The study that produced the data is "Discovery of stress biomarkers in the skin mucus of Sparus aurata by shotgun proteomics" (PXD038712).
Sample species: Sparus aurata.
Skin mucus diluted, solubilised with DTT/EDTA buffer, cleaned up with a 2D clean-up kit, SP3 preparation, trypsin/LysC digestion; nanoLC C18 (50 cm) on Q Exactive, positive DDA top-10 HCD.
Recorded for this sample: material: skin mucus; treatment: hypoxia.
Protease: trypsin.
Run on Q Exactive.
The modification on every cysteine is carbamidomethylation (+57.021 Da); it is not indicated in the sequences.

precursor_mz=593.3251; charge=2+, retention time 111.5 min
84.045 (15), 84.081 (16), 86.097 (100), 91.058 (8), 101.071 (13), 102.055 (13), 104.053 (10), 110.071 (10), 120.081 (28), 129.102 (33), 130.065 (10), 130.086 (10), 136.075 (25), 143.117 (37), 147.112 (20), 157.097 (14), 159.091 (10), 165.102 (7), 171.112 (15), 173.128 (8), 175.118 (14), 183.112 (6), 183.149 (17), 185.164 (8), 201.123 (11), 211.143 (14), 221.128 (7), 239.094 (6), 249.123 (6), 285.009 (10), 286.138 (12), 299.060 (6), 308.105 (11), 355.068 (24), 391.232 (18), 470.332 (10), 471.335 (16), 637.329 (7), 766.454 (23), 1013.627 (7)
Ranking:
1) INGPNWIPFK (low)
Measured neutral mass: 1184.636 Da
Peak annotations:
* 86.097 = immonium L/I
* 129.102 = y1-H2O
* 120.081 = immonium F
* 147.112 = y1
* 391.232 = y3
* 84.081 = immonium K-NH3
* 130.086 = y1-NH3
* 159.091 = immonium W